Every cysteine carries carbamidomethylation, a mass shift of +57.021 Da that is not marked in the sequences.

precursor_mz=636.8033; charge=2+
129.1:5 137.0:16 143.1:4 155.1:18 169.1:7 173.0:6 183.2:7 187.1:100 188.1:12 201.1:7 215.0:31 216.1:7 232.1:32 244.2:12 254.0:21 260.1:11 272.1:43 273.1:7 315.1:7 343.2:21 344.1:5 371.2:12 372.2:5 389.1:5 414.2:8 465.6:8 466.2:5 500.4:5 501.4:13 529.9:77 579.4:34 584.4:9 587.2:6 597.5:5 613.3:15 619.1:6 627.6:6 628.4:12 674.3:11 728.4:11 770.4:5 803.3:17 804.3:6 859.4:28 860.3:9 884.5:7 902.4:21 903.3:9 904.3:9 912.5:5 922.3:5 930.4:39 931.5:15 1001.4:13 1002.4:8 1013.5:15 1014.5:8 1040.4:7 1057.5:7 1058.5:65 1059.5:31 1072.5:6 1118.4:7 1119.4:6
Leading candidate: DVGAAMDR(+10.01)YEK(+8.01)
Confidence in the match: 99%
Elemental formula: C40[13C]12H83N9[15N]6O19S
Monoisotopic mass: 1271.5935 Da
Precursor mass error: -1.1 ppm
Matched intensity: 67%
Cleavages seen: 8 of 10
Source protein: Arginine--tRNA ligase, cytoplasmic (YDR341C, Q05506)
Location: 351-361
Neutral mass: 1271.592 Da
Identified fragments: 137.0 -> y1-18, 155.1 -> y1, 187.1 -> a2, 215.0 -> b2, 244.2 -> a3, 254.0 -> b3-18, 272.1 -> b3, 315.1 -> a4, 343.2 -> b4, 414.2 -> b5, 501.4 -> y8^2, 529.9 -> y9^2, 579.4 -> y10^2, 613.3 -> y4, 728.4 -> y5, 859.4 -> y6, 860.3 -> y6+i, 912.5 -> y7-18, 930.4 -> y7, 931.5 -> y7+i, 1001.4 -> y8, 1002.4 -> y8+i, 1040.4 -> y9-18, 1058.5 -> y9, 1059.5 -> y9+i, 1118.4 -> b10, 1119.4 -> b10+i

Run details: The specimen is from Saccharomyces cerevisiae. Conditions of this sample: material: chromatin fraction. The digestion used trypsin. Instrument: Orbitrap Fusion; fragmentation: HCD. The fragment scans are low resolution (about ±0.5 m/z).